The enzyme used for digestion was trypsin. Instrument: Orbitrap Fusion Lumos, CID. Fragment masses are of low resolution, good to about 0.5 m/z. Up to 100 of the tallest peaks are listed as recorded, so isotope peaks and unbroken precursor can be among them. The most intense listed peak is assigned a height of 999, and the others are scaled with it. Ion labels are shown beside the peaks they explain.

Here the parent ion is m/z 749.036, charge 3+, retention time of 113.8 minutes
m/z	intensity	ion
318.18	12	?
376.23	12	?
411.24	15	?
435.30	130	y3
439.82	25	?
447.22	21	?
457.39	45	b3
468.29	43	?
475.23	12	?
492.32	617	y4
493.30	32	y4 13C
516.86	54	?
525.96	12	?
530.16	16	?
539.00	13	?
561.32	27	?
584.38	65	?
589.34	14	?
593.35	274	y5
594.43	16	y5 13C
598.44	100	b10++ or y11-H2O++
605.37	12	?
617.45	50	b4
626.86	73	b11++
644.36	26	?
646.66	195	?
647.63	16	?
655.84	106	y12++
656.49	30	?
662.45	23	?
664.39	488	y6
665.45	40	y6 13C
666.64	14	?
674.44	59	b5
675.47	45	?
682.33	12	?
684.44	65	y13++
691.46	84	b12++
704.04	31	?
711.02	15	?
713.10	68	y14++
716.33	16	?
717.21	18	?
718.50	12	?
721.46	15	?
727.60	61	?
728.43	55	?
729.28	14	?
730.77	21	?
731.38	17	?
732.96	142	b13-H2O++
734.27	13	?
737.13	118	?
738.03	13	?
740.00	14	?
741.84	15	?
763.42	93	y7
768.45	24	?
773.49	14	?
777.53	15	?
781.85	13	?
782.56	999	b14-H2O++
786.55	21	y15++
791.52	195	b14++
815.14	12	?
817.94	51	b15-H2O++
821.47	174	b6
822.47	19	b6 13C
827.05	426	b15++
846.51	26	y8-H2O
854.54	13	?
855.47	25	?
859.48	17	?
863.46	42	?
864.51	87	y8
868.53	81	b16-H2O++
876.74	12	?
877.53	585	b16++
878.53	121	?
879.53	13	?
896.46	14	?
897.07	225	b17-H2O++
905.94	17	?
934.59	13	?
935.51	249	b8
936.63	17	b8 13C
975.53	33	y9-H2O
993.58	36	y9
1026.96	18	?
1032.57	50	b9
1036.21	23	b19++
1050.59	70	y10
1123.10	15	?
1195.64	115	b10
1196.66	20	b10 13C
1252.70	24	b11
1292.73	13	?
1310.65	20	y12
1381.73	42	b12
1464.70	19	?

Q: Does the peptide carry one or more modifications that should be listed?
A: Yes. The peptide carries the following: a TMT 6/10/11-plex tag on the N-terminus and carbamidomethylation on C4.

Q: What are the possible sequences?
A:
1. (tmt)-AGVC(cam)GFGGPYGETVATGPYR, probability 0.99

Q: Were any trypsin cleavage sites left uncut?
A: Count: 0.

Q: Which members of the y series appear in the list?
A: y3, y4, y5, y6, y7, y8, y9, y10, y12, y13, y14 and y15.